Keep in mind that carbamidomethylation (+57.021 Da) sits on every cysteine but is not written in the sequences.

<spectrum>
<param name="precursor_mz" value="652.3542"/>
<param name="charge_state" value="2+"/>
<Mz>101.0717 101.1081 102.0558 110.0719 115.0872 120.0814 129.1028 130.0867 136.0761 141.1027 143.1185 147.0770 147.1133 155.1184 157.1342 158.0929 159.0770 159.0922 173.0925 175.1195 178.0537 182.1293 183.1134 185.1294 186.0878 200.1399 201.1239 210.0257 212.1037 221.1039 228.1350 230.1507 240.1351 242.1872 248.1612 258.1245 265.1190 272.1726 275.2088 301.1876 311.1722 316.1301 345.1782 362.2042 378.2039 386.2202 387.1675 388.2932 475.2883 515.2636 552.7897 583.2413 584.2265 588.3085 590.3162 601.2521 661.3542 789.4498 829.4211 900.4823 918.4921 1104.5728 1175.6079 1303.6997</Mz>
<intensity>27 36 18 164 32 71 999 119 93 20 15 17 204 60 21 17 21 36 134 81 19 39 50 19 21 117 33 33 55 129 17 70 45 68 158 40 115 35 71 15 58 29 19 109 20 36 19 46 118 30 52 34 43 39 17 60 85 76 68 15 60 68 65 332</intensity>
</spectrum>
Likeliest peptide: KAWEKADINTK [very strong]
Calculated mass: 1302.6932 Da
Precursor mass error: +0.5 ppm
Bonds covered: 10 of 10
Residues whose order the peaks leave open: none
Interpreted peaks: {"101.11": "a1", "102.06": "imm. E", "129.10": "y1-H2O", "130.09": "y1-NH3", "147.11": "y1", "159.09": "imm. W", "182.13": "b2-H2O", "183.11": "b2-NH3", "200.14": "b2", "230.15": "y2-H2O", "248.16": "y2", "345.18": "y3-NH3", "362.20": "y3", "386.22": "b3", "387.17": "int AWE", "475.29": "y4", "515.26": "b4", "552.79": "y9²⁺", "588.31": "y10²⁺", "590.32": "y5", "661.35": "y6", "789.45": "y7", "829.42": "b7", "900.48": "y8-H2O", "918.49": "y8", "1104.57": "y9", "1175.61": "y10", "1303.70": "parent"}

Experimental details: Source species: Mus musculus. The protease here was trypsin. MS used: Q Exactive HF. The peak lists were processed by MaxQuant, which moves fragments of known charge to their 1+ m/z.